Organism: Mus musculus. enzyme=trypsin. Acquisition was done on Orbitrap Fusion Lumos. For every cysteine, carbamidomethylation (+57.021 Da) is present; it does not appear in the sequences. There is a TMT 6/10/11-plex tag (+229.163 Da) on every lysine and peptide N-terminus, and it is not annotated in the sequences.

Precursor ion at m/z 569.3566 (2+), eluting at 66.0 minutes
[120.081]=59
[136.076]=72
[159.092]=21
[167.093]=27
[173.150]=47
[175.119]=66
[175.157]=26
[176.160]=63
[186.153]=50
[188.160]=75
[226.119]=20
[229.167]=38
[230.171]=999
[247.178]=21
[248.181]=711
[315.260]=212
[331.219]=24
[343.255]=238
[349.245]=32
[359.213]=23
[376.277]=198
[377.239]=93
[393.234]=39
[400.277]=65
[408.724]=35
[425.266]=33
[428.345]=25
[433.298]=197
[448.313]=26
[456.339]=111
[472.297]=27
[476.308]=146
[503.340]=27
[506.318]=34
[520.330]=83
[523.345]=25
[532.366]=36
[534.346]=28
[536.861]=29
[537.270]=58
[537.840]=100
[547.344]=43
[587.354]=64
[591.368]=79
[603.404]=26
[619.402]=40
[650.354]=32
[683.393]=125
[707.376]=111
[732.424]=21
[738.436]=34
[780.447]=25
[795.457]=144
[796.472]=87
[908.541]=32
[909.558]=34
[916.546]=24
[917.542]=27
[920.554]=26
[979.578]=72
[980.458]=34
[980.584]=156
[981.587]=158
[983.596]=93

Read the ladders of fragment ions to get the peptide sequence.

Given a precursor m/z of 569.3566 and a charge of 2+, the neutral mass equals 1136.699 Da.

y ions, from the C-terminus, starting at water plus a proton (19.018):
y1 376.277: +357.259 = K(+229.16)
y2 433.298: +57.021 = G
y3 534.346: +101.048 = T
y4 591.368: +57.022 = G
y5 738.436: +147.068 = F
y6 795.457: +57.021 = G
MH+ minus the last y ion: 342.25 = L/I with the terminal +229.16

b series | from N-terminus | start H+ (1.007):
b1 343.255: +342.248 = L/I with the terminal +229.16
b2 400.277: +57.022 = G
b3 547.344: +147.067 = F

The peptide assignment is IGFGTGK, for which the calculated mass is 1136.696 Da. The steps do not tell L from I, so the letters chosen there are not shown by the ladders.

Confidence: near certain
Explained peaks: {"imm. F": 120.081, "intact tag": 230.171, "a1": 315.260, "b1": 343.255, "y1": 376.277, "b2": 400.277, "y2": 433.298, "y3": 534.346, "b3": 547.344, "y4": 591.368, "y5": 738.436, "y6": 795.457}